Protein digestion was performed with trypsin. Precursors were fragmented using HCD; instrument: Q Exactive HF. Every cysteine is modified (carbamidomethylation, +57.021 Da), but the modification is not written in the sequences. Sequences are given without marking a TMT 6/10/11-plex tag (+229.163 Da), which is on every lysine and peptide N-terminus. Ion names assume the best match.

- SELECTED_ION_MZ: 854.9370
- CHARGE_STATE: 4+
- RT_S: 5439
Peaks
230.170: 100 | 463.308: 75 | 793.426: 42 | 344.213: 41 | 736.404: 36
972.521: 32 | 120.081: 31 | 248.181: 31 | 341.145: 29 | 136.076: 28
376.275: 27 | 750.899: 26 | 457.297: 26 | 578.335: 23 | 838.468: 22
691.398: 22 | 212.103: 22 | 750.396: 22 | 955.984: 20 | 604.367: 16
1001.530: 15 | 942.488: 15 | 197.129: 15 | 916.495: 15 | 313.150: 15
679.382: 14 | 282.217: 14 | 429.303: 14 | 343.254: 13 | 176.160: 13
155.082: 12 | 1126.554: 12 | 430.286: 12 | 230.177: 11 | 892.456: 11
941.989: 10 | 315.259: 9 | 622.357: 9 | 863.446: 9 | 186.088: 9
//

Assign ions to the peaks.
[(376.28, "y1"), (463.31, "y2"), (578.34, "y3"), (679.38, "y4"), (736.40, "y5"), (793.43, "y6"), (344.21, "b1"), (457.30, "b2"), (604.37, "b3"), (691.40, "b4"), (838.47, "b5"), (1001.53, "b6"), (750.40, "b10++"), (863.45, "b12++"), (955.98, "b14++"), (429.30, "a2"), (155.08, "internal-PG"), (186.09, "internal-GQ"), (212.10, "internal-PGG"), (341.15, "internal-PGGE"), (120.08, "imm. F"), (136.08, "imm. Y"), (230.17, "whole tag"), (750.90, "b10++ iso1")]

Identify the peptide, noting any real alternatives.
  NIFSFYLNRDPEGQPGGELM(+15.99)LGGTDSK: very high

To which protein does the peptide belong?
Cathepsin D (Ctsd, P18242), residues 225 to 251; number of other genes with the same peptide: 1.

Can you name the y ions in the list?
y1, y2, y3, y4, y5 and y6.